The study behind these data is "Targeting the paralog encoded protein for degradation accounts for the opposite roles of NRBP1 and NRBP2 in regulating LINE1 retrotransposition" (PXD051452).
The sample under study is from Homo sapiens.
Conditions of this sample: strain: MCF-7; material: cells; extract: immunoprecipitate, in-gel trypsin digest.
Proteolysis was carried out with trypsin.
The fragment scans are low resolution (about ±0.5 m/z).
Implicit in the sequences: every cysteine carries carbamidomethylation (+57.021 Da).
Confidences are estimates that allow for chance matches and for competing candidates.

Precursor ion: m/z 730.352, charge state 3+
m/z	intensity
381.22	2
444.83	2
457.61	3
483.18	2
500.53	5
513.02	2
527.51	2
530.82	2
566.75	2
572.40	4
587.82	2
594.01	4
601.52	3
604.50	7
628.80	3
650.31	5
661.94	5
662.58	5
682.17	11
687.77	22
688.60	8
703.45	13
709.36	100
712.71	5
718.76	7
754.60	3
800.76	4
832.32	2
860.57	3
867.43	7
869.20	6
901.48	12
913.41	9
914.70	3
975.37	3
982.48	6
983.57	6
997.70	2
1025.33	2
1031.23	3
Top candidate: AAVM[Oxidation]HDILDMM[Dioxidation]PEGIKQNK
Estimated confidence: 20%
Alternatives: AAVM[Oxidation]HDILDM[Dioxidation]MPEGIKQNK - 15%; another sequence or form - 65%
Neutral mass: 2188.034 Da
Interpreted peaks (first sequence): 913.41 y8, 604.50 y10^2, 661.94 y11^2, 832.32 y14^2, 867.43 b8, 982.48 b9, 687.77 b12^2, 709.36 y12-H2O^2